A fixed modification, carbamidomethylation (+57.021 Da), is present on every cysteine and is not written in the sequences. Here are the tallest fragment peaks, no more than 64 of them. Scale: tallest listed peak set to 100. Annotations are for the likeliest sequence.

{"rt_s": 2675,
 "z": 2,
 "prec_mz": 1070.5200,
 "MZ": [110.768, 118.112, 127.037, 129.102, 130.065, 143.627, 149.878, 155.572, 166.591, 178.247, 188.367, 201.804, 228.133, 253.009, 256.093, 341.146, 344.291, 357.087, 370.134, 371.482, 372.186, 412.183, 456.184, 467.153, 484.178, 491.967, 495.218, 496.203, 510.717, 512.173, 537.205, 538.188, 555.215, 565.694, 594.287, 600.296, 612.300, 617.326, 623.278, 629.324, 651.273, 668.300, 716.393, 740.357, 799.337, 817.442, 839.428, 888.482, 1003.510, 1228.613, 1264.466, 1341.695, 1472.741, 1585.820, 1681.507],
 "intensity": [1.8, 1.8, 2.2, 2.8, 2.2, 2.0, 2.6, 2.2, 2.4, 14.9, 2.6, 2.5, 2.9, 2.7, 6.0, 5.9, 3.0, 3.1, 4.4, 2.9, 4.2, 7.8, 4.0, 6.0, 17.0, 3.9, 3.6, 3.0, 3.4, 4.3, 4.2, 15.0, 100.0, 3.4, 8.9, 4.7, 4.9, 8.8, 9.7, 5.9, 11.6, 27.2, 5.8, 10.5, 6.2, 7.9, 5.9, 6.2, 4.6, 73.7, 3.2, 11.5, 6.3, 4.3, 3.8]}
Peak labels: 617.326 (y5), 716.393 (y6 +V), 817.442 (y7 +T), 888.482 (y8 +A), 1003.510 (y9 +D), 1228.613 (y11 +PQ), 1341.695 (y12 +I), 1472.741 (y13 +M), 1585.820 (y14 +L), 256.093 (b2 +[+26.0157]-ND), 370.134 (b3 +N), 484.178 (b4 +N), 555.215 (b5 +A), 668.300 (b6 +L), 799.337 (b7 +M), 129.102 (y1-H2O), 372.186 (y3-H2O), 600.296 (y5-NH3), 467.153 (b4-NH3), 537.205 (b5-H2O), 538.188 (b5-NH3), 651.273 (b6-NH3), 456.184 (a4), 228.133 (internal VQ), 341.146 (internal PQD), 412.183 (internal PQDA), 612.300 (internal PQDATV)
Proposed sequence: [+26.0157]-NDNNALMIPQDATVQVQDK
Posterior probability: 0.85
Calculated monoisotopic mass: 2139.0266 Da
Mass error: -0.6 ppm
Backbone bonds with an ion: 12 of 18
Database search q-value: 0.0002

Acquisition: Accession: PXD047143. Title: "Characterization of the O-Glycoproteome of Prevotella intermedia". In terms of species, the sample is from Prevotella intermedia ATCC 25611 = DSM 20706. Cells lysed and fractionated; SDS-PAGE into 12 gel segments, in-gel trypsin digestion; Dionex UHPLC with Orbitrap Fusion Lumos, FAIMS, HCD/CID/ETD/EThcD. Peptides were produced with trypsin as the protease. Instrument | Orbitrap Fusion Lumos.